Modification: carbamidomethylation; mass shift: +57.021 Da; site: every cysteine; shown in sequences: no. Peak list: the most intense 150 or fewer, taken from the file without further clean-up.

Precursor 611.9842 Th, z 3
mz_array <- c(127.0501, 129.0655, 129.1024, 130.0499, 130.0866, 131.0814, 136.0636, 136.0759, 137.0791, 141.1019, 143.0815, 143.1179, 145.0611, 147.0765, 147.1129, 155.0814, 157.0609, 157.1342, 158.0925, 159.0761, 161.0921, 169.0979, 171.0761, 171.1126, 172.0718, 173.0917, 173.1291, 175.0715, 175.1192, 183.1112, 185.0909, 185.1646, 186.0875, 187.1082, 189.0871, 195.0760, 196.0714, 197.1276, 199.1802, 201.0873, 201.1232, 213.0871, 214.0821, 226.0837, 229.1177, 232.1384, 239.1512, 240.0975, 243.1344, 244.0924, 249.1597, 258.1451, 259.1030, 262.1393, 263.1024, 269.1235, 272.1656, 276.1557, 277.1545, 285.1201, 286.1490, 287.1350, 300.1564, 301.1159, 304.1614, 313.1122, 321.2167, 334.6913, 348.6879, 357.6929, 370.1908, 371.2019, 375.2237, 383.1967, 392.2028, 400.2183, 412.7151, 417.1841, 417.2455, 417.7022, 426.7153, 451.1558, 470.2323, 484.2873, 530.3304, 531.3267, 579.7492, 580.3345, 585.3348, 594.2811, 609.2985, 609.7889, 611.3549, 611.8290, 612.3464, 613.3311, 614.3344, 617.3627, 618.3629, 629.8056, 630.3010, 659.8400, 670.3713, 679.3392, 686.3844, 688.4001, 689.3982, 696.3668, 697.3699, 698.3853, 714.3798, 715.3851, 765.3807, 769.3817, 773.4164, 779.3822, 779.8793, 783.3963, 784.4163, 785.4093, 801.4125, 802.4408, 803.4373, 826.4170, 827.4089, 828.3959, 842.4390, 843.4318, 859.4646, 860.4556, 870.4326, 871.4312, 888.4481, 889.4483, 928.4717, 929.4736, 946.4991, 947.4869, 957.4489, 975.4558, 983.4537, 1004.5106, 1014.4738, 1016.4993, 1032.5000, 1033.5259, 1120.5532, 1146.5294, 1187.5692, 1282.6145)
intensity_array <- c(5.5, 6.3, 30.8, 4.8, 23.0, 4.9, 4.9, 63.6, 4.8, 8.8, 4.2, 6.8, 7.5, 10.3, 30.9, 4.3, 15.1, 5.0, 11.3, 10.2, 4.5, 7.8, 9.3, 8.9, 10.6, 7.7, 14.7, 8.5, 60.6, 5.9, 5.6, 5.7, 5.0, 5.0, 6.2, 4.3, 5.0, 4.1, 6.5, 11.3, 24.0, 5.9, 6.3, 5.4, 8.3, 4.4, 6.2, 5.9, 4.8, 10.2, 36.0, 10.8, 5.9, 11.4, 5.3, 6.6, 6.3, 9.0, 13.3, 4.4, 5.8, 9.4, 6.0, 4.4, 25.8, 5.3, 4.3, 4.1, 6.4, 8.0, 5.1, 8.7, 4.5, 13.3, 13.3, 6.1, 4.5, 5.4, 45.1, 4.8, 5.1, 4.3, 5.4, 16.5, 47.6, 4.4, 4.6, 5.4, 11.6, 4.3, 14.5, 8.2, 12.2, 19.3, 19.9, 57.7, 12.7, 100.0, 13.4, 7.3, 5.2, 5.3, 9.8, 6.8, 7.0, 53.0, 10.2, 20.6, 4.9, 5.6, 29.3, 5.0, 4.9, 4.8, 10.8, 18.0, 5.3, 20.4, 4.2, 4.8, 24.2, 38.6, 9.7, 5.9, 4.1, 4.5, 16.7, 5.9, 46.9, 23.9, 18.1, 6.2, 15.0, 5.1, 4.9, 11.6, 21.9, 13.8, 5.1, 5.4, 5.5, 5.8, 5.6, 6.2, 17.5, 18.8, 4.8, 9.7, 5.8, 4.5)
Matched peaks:
175.1192,y1 +R
304.1614,y2 +E
417.2455,y3 +I
530.3304,y4 +L
617.3627,y5 +S
688.4001,y6 +A
802.4408,y7 +N
859.4646,y8 +G
946.4991,y9 +S
1033.5259,y10 +S
1120.5532,y11 +S
371.2019,b3 +VRD
484.2873,b4 +L
714.3798,b6 +ET
357.6929,b6++
801.4125,b7 +S
888.4481,b8 +S
1032.5000,b10 +SG
1146.5294,b11 +N
609.2985,b12++ +A
158.0925,y1-NH3
286.1490,y2-H2O
287.1350,y2-NH3
400.2183,y3-NH3
785.4093,y7-NH3
842.4390,y8-NH3
929.4736,y9-NH3
1016.4993,y10-NH3
239.1512,b2-NH3
696.3668,b6-H2O
348.6879,b6-H2O++
783.3963,b7-H2O
392.2028,b7-H2O++
870.4326,b8-H2O
1014.4738,b10-H2O
686.3844,a6
773.4164,a7
127.0501,int SG-H2O
131.0814,int AS-CO
145.0611,int SG
147.0765,int SS-CO
157.0609,int SS-H2O
159.0761,int AS
161.0921,int TS-CO
171.0761,int TS-H2O
172.0718,int GN
173.1291,int SL-CO
175.0715,int SS
183.1112,int SL-H2O
186.0875,int NA
189.0871,int TS
201.1232,int SL
229.1177,int DL
243.1344,int LE
259.1030,int SGN
618.3629,y5 isotope
689.3982,y6 isotope
697.3699,b6-H2O isotope
715.3851,b6 isotope
803.4373,y7 isotope
871.4312,b8-H2O isotope
889.4483,b8 isotope
Best hit: VRDLETSSSGNASLIER
Posterior probability: 99%
Calculated monoisotopic mass: 1832.9228 Da
Matched intensity: 55%
Bonds covered: 13 of 16
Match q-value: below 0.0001
Source protein: Lamin-1 (lmn-1, Q21443)
Protein positions: 306-322
Organism: Caenorhabditis elegans
Neutral mass: 1832.931 Da
Order not fixed by the main ion series: V1-D3, E5-T6

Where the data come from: Organisms in this study: Caenorhabditis elegans and Homo sapiens. Worm lysates were used for GFP-Trap or UV-crosslinked biotinylated-probe mRNA pull-down. Bound proteins were digested on-bead with the iST kit (trypsin) and measured label-free on a Q Exactive HF. Digestion: trypsin. For these measurements the instrument was Q Exactive HF and fragmentation was done by HCD.